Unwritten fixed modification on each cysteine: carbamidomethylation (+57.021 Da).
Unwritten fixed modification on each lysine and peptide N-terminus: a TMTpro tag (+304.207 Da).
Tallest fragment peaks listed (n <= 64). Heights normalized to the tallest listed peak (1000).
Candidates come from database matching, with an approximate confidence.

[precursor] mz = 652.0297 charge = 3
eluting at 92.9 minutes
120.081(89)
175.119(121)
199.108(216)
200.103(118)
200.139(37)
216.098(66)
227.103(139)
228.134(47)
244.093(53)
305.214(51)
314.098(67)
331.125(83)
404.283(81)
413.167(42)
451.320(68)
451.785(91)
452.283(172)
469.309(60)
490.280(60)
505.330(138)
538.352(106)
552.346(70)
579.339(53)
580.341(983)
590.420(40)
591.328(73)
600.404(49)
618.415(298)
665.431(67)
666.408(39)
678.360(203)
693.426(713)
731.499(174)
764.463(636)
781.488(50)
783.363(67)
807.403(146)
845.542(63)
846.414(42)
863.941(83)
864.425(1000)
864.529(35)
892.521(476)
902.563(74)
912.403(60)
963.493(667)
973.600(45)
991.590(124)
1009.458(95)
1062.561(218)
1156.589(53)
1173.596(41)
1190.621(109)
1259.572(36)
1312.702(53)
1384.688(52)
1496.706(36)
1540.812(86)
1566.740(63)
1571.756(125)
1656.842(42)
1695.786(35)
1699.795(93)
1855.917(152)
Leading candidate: FQIAQVVGESTAMLR
Certainty: confident, 99%
PTMs: only the fixed ones
Elemental formula: C80[13C]7H145N21[15N]2O25S
Monoisotopic mass: 1953.0678 Da
Backbone bonds with an ion: 12 of 14
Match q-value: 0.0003
Measured neutral mass: 1953.067 Da
Order taken from the database: A12-L14
Peak identities: y1 175.119, y4 490.280, y5 591.328, y6 678.360, y7 807.403, y8 864.425, y9 963.493, y10 1062.561, y11 1190.621, b1 452.283, b2 580.341, b3 693.426, b4 764.463, b5 892.521, b6 991.590, y8-H2O 846.414, y11-NH3 1173.596, a2 552.346, a3 665.431, a5 864.529, internal-AQ 200.103, internal-QV-CO 200.139, internal-QV 228.134, imm(F) 120.081, whole tag 305.214

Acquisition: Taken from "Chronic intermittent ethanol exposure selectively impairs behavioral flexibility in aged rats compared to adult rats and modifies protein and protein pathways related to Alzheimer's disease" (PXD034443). The sample under study is from Rattus norvegicus. Sample conditions: material: hippocampus; time: young adult (8 weeks old at start); tmt mix: ethanol gavage and water gavage rats; fraction: 15. Protease: trypsin. The peptides were measured on Q Exactive HF.